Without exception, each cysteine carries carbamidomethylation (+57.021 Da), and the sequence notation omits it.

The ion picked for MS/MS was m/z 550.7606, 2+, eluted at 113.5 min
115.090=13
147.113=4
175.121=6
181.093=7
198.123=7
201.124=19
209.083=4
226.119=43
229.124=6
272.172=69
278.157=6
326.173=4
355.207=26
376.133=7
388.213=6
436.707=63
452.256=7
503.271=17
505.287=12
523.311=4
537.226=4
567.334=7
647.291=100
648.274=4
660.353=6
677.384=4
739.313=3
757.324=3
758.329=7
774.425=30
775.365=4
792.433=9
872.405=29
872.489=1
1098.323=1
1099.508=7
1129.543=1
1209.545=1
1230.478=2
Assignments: 175.121 [y(1) +R] | 272.172 [y(2) +P] | 647.291 [y(5) +PPT(+79.97)] | 775.365 [y(6) +Q] | 872.405 [y(7) +P] | 436.707 [y(7)++] | 326.173 [b(3) +DLP] | 355.207 [y(3)-H3PO4] | 452.256 [y(4)-H3PO4] | 677.384 [y(6)-H3PO4] | 758.329 [y(6)-NH3] | 774.425 [y(7)-H3PO4] | 201.124 [a(2)] | 198.123 [internal PQ-CO] | 226.119 [internal PQ]
What it could be: {"DLPQPPT(+79.97)PR": "99%"}
Chemical formula: C45H74N13O17P; Theoretical neutral mass: 1099.5063 Da; Share of listed intensity explained: 75%; Cleavages seen: 5 of 8; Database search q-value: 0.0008

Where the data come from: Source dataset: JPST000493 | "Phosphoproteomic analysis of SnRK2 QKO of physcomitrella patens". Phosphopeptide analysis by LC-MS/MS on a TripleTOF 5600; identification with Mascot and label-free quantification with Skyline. Recorded for this sample: organism: Physcomitrella patens. Protease: trypsin. The mass spectrometer used for acquisition was TripleTOF 5600.